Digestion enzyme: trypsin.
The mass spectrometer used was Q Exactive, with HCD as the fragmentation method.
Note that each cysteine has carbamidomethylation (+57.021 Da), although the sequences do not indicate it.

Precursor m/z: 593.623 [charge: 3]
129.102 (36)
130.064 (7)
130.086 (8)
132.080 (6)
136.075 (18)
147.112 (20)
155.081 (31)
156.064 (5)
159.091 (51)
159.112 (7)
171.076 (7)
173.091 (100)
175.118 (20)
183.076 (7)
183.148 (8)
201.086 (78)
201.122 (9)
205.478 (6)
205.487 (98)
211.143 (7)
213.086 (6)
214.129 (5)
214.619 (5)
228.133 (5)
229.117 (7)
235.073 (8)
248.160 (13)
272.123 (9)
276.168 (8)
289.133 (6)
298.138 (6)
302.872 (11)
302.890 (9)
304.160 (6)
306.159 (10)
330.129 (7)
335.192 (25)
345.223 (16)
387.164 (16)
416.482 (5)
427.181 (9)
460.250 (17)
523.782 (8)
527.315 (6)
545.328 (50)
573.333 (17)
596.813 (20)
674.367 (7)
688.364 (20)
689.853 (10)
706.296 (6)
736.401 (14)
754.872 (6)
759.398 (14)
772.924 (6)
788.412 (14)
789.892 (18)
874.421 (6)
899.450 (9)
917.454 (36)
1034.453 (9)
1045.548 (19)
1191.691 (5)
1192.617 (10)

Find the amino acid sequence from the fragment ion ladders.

A precursor at m/z 593.623 with charge 3+ means a neutral mass of 1777.847 Da.

y ladder (C-terminus first), start = water + proton (19.018):
y1 147.112: +128.094 = K
y2 248.160: +101.048 = T
y3 335.192: +87.032 = S
y5 545.328: +210.136 = a gap consistent with L/I + P
y6 674.367: +129.039 = E
y7 788.412: +114.045 = N
y8 917.454: +129.042 = E
y9 1045.548: +128.094 = K
y10 1192.617: +147.069 = F
From the final y ion to the whole peptide (MH+): 586.24 = a gap of unknown composition

b fragments, read from the N-terminus, starting with one proton (1.007):
b2 201.086: +200.079 = a gap consistent with A + E
b3 272.123: +71.037 = A

Between the cleavages of b 272.123 and y 1192.617, by the precursor mass: 315.12 = a gap consistent with E + W

Partial sequence: <gap 200.079>A<gap 315.12>FKENE<gap 210.136>STK.

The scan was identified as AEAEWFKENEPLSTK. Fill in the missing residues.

- AE: calculated 200.080, observed 200.079
- EW: calculated 315.122, observed 315.12
- PL: calculated 210.137, observed 210.136
Whole peptide: calculated 1777.852 Da, measured 1777.847.

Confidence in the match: firm
Explained peaks: 147.112 [y1], 248.160 [y2], 335.192 [y3], 545.328 [y5], 674.367 [y6], 788.412 [y7], 917.454 [y8], 1045.548 [y9], 1192.617 [y10], 596.813 [y10²⁺], 689.853 [y11²⁺], 789.892 [y13²⁺], 201.086 [b2], 272.123 [b3], 129.102 [y1-H2O], 130.086 [y1-NH3], 527.315 [y5-H2O], 899.450 [y8-H2O], 183.076 [b2-H2O], 173.091 [a2], 183.148 [internal PL-CO], 201.122 [internal LS], 211.143 [internal PL], 276.168 [internal FK], 330.129 [internal EAE], 387.164 [internal AEW], 159.091 [imm(W)]